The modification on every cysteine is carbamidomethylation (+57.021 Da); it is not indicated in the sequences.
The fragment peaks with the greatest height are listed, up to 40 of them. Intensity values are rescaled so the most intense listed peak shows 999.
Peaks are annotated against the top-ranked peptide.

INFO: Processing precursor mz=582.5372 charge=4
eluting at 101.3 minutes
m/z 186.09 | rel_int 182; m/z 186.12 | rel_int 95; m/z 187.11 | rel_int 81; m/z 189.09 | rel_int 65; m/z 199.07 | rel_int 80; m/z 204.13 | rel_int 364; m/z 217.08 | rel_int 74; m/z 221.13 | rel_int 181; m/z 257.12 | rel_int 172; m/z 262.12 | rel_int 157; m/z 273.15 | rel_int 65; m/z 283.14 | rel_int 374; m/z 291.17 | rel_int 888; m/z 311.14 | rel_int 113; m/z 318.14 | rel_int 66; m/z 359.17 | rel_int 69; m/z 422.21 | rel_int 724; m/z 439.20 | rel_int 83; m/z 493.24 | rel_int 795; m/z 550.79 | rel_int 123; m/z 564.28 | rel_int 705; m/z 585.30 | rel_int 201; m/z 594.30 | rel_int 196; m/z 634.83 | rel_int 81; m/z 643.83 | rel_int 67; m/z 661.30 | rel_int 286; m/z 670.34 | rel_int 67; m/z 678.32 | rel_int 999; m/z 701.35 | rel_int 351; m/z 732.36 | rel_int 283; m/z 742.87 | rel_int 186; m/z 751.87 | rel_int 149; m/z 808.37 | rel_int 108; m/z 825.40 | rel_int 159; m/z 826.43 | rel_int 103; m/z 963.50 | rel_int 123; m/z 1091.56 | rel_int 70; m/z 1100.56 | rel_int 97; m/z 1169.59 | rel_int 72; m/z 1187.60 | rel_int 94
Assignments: y2 +GK = 204.13, y3 +S = 291.17, y4 +M = 422.21, y5 +A = 493.24, y6 +A = 564.28, y7 +N = 678.32, y8 +F = 825.40, b2 +FY = 311.14, b3 +Q = 439.20, b5 +HR = 732.36, b9 = 1100.56, b9²⁺ = 550.79, b10 +S = 1187.60, b10²⁺ = 594.30, b11²⁺ +V = 643.83, b12²⁺ +D = 701.35, b13²⁺ +T = 751.87, y2-H2O = 186.12, y2-NH3 = 187.11, y3-H2O = 273.15, y7-NH3 = 661.30, y8-NH3 = 808.37, b10-H2O = 1169.59, b10-H2O²⁺ = 585.30, b11-H2O²⁺ = 634.83, b13-H2O²⁺ = 742.87, a2 = 283.14, internal NA = 186.09, internal DT-CO = 189.09, internal DT-H2O = 199.07, internal DT = 217.08, internal NAA = 257.12, internal FN = 262.12
Candidate sequences:
#1 FYQHRPSLASVDTFNAAMSGK: 99%
Chemical formula: C103H155N29O31S
Calculated mass: 2326.1165 Da
Mass error: +1.4 ppm
Share of listed intensity explained: 93%
Backbone bonds with an ion: 14 of 20
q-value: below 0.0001
From protein: Uncharacterized protein (LtaPh_0801200, A0A640KAH6)
Location: 190-210
Order not shown by the fragments: F1-Y2, H4-R5, P6-A9, G20-K21

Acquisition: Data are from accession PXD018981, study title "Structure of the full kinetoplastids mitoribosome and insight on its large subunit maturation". Species listed for the study: Leishmania tarentolae and Trypanosoma cruzi cruzi. Proteins were digested with trypsin. Precursors were fragmented using HCD; instrument: Q Exactive.